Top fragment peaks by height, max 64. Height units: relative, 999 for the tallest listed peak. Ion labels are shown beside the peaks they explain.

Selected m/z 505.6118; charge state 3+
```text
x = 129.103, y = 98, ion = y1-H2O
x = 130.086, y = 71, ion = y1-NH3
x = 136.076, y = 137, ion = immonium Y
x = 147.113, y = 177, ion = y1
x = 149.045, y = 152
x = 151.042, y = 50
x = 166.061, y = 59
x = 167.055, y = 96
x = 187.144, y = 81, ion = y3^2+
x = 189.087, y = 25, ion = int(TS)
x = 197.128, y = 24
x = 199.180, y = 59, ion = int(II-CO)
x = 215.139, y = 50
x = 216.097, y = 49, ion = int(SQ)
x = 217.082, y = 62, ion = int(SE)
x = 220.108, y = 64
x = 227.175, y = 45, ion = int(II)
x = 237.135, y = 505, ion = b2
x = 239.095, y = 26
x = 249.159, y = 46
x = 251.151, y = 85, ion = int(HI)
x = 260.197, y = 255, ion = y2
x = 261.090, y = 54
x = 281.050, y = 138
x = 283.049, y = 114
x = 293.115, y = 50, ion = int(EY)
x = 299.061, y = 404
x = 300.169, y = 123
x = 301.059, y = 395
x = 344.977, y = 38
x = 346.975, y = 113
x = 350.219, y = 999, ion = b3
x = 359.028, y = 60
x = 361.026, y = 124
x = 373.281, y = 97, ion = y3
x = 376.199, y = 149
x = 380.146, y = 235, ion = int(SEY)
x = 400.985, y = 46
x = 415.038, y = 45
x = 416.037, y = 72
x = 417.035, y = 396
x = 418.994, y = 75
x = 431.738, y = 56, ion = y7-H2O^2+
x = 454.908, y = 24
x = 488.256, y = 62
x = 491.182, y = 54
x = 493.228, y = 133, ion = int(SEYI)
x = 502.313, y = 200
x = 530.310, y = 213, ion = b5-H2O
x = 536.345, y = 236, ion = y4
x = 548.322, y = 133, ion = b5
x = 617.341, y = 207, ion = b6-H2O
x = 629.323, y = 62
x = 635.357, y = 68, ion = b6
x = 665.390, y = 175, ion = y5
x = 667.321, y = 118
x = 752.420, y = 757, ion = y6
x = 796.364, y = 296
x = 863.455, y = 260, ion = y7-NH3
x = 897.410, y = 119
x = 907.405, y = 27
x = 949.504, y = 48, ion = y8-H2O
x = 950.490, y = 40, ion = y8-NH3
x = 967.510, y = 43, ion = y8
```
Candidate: VHIPTSQSEYIIK
Confidence: 0.99
Runners-up: nothing close
Molecular formula: C69H111N17O21; Calculated monoisotopic mass: 1513.8140 Da; Intensity explained: 58%; Cleavages seen: 10 of 12; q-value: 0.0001; Measured neutral mass: 1513.814 Da

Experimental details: The study covers Spodoptera frugiperda and Trichoplusia ni. For digestion, trypsin was used. These are deconvoluted peaks, so an ion of higher charge, the precursor included, can appear at its 1+ m/z.